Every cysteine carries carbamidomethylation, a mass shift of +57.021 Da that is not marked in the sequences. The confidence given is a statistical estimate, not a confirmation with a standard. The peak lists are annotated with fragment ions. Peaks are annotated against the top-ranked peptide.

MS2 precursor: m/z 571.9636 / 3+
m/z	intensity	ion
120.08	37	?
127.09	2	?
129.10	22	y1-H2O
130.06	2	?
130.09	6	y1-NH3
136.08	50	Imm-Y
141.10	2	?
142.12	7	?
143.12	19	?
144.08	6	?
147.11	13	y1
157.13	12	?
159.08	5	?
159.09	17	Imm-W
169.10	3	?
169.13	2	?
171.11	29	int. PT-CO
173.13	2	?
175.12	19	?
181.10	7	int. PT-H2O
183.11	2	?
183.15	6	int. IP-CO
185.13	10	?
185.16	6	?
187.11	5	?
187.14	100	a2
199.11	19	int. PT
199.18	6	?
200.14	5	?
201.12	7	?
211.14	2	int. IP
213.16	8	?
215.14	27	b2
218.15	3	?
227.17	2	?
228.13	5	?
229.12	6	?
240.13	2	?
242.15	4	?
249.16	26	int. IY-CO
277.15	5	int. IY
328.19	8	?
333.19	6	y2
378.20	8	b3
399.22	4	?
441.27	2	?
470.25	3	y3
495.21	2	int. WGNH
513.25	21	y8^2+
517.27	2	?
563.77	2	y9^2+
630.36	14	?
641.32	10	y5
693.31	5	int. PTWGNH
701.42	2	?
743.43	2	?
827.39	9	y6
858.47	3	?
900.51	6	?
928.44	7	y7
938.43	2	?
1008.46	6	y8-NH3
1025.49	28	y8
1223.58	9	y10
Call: TIYIPTPTWGNHWK (99%)
Precursor error: +0.9 ppm
Bonds covered: 11 of 13
From protein: aspartate transaminase (AAT_1, B7G9Y7)
Taxon: Phaeodactylum tricornutum
Precursor neutral mass: 1712.869 Da

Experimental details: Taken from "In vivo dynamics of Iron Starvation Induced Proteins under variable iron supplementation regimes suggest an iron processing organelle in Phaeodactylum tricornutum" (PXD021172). Taxon: Phaeodactylum tricornutum. The study follows the in vivo localisation of fluorescently tagged iron starvation induced proteins in the diatom Phaeodactylum tricornutum under different iron sources and iron status. A global proteomic analysis compared iron-deficient cells with iron-deficient cells exposed to the siderophore-analogue gallium-desferrichrome (Ga(III)-DFCH) to identify cellular responses to siderophores. Digestion protease: trypsin. Instrument for these spectra: Q Exactive Plus.